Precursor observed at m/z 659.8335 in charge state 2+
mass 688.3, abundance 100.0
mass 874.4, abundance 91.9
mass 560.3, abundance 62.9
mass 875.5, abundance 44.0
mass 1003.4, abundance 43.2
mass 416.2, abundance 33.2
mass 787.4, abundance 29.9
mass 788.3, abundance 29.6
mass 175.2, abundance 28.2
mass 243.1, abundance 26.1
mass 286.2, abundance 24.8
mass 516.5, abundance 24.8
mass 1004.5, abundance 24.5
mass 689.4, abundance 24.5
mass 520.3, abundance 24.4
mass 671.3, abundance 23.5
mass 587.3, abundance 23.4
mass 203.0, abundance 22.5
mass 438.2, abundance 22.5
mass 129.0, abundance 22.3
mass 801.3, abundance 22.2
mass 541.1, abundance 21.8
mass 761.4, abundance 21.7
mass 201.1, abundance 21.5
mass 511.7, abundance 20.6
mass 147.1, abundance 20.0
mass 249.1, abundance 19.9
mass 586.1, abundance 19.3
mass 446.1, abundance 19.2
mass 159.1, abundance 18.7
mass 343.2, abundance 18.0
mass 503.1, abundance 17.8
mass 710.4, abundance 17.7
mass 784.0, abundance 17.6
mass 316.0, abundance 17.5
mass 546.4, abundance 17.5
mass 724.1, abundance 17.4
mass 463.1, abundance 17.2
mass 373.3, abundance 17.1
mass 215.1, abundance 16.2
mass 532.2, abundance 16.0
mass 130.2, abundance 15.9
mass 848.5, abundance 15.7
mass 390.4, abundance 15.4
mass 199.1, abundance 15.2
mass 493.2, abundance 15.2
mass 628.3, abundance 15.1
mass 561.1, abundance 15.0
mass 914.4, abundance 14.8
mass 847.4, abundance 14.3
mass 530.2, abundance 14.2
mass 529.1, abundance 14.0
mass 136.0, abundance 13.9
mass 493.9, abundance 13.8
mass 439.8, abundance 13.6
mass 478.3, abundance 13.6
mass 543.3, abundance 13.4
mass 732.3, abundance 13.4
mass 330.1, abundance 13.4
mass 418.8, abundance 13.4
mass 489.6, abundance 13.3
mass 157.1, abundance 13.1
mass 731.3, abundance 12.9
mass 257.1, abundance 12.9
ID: SDLESVQGSIQR
Confidence: 50%
Lower-ranked matches: SDLESVQGSLQR (prob. 50%)
These differ only by I and L, which have the same mass.
Observed mass: 1317.652 Da
Annotation (top candidate): 157.1: y1-H2O, 175.2: y1, 203.0: b2, 286.2: y2-NH3, 316.0: b3, 416.2: y3, 532.2: b5, 543.3: y5-NH3, 560.3: y5, 561.1: y5 iso1, 671.3: y6-NH3, 688.3: y6, 689.4: y6 iso1, 787.4: y7, 874.4: y8, 875.5: y8 iso1, 1003.4: y9, 1004.5: y9 iso1

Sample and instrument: Material from Trichodesmium erythraeum IMS101 was analysed. Experimental condition: strain: IMS101. Proteins were subjected to digestion with trypsin. The data come from Orbitrap Fusion. Fragment tolerance: 0.5 m/z.